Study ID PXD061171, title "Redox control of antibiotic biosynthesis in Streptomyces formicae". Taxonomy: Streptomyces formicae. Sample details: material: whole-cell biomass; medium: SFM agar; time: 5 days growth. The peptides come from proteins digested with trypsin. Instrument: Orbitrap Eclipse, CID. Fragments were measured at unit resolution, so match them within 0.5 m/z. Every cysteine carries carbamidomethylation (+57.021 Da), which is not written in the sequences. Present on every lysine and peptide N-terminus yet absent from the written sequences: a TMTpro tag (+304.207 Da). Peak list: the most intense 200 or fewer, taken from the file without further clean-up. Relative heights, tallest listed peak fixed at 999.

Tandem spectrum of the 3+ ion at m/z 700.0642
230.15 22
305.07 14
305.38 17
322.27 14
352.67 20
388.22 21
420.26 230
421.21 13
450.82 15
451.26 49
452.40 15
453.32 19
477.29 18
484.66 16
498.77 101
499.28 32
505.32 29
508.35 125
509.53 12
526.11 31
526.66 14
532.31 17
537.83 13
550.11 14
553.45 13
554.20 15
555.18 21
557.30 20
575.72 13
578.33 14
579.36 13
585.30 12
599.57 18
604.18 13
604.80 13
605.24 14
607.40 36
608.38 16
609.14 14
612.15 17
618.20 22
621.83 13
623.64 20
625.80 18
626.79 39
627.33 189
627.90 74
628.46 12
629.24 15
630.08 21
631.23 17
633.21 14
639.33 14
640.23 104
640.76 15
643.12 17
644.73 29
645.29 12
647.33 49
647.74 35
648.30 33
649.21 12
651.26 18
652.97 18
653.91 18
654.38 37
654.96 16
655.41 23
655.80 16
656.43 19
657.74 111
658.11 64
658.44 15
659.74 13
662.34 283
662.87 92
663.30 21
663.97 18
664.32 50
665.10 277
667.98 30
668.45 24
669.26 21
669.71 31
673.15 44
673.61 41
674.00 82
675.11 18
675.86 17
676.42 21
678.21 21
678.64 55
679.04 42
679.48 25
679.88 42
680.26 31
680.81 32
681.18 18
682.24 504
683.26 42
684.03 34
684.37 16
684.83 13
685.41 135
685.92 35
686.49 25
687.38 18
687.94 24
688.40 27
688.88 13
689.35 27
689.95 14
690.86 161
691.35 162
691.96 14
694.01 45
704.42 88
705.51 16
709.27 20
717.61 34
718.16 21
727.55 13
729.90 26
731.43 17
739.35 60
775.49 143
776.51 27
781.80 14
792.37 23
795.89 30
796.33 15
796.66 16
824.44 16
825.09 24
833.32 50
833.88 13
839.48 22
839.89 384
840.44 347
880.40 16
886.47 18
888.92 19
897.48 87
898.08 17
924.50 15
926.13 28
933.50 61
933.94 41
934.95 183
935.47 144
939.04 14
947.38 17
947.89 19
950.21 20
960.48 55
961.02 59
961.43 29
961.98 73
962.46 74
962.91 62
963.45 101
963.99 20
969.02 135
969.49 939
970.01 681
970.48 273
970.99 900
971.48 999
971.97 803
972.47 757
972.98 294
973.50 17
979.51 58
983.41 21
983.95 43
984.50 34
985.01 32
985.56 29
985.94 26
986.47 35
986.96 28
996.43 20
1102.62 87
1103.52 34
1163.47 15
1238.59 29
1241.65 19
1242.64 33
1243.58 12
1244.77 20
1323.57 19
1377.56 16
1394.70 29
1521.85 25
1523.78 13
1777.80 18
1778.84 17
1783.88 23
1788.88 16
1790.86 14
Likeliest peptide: DGYVTRPTEAPVGK [high, 90%]
Modified residues: only the fixed ones; Molecular formula: C81[13C]14H154N20[15N]4O28; Explained intensity: 17%; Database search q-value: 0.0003; Source protein: Transcriptional regulator, MarR family (KY5_0075, A0A291Q0Q0); Location: 81-94
Fragment assignments: 388.22 -> y5++ | 420.26 -> b1 | 421.21 -> b1 isotope | 451.26 -> y1 | 452.40 -> y1 isotope | 498.77 -> b6++ | 508.35 -> y2 | 509.53 -> y2 isotope | 607.40 -> y3 | 608.38 -> y3 isotope | 630.08 -> y9++ | 640.23 -> b3 | 662.34 -> b9++ | 704.42 -> y4 | 705.51 -> y4 isotope | 729.90 -> y11++ | 739.35 -> b4 | 775.49 -> y5 | 776.51 -> y5 isotope | 795.89 -> b12++ | 839.89 -> y13++ | 840.44 -> b5 | 979.51 -> b6-NH3 | 1102.62 -> y8 | 1103.52 -> y8 isotope | 1394.70 -> b10